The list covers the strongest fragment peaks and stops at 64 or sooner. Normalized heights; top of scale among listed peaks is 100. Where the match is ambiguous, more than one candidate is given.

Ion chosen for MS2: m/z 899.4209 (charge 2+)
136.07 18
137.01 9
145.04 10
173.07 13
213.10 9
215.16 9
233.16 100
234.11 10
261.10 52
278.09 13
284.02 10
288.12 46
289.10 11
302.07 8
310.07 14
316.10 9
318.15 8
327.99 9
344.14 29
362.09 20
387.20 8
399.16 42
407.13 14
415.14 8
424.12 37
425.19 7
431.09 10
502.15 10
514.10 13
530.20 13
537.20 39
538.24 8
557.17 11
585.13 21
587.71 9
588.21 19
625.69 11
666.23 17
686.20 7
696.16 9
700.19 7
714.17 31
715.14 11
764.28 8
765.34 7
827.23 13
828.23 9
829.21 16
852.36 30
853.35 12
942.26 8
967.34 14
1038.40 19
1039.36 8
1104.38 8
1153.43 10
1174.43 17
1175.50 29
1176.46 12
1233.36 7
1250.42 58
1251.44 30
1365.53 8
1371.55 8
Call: FLTADPDADWEINYK (prob. 99%)
Chemical formula: C83H116N18O27 | Calculated monoisotopic mass: 1796.8257 Da | Explained intensity: 53% | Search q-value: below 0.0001 | Protein: Protein serine/threonine phosphatase (Tery_3509, Q10YS5) | Residues: 179-193 | Taxon: Trichodesmium erythraeum | Precursor neutral mass: 1796.827 Da
Interpreted peaks: 136.07 -> imm Y; 233.16 -> a2; 261.10 -> b2; 310.07 -> y2; 344.14 -> b3-H2O; 362.09 -> b3; 407.13 -> y3-NH3; 415.14 -> b4-H2O; 424.12 -> y3; 425.19 -> y3 13C; 530.20 -> b5-H2O; 537.20 -> y4; 538.24 -> y4 13C; 625.69 -> y10++; 666.23 -> y5; 852.36 -> y6; 853.35 -> y6 13C; 967.34 -> y7; 1038.40 -> y8; 1039.36 -> y8 13C; 1104.38 -> a10; 1153.43 -> y9; 1250.42 -> y10; 1251.44 -> y10 13C; 1365.53 -> y11

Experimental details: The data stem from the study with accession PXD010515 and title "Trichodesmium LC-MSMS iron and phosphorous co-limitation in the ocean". Sample organism: Trichodesmium erythraeum IMS101. Sample conditions: strain: IMS101. Protease used: trypsin. Measured on Orbitrap Fusion. Fragment tolerance: 0.5 m/z.